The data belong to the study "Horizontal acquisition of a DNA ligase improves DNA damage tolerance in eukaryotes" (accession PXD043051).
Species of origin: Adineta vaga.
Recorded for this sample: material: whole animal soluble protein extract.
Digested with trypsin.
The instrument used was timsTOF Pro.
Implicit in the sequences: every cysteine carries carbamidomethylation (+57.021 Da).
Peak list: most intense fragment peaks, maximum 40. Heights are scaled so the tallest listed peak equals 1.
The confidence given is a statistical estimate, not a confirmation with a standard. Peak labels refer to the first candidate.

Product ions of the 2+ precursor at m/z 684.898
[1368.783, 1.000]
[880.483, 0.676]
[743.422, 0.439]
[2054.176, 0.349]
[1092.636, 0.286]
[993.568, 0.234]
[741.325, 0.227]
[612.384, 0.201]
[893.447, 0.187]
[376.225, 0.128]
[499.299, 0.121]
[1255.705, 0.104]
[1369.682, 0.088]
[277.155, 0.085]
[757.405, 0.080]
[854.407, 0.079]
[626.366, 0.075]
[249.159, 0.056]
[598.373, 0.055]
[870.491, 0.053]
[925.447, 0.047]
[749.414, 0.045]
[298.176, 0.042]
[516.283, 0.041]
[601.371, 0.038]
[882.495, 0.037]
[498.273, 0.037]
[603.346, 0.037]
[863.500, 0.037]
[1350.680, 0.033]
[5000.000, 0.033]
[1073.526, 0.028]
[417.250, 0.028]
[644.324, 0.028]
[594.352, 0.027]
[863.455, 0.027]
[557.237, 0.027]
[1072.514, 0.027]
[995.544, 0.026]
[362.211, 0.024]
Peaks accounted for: 499.30 is y4, 612.38 is y5 +L, 743.42 is y6 +M, 880.48 is y7 +H, 993.57 is y8 +I, 1092.64 is y9 +V, 1255.71 is y10 +Y, 277.16 is b2 +LY, 376.23 is b3 +V, 626.37 is b5 +IH, 757.41 is b6 +M, 870.49 is b7 +L, 863.46 is y7-NH3, 249.16 is a2, 598.37 is a5, 1368.78 is parent
Top hit: LYVIHMLPNLR
Confidence in the match: very high, 99%
PTMs: none
Elemental formula: C64H105N17O14S
Monoisotopic mass: 1367.7748 Da
Precursor neutral mass: 1367.781 Da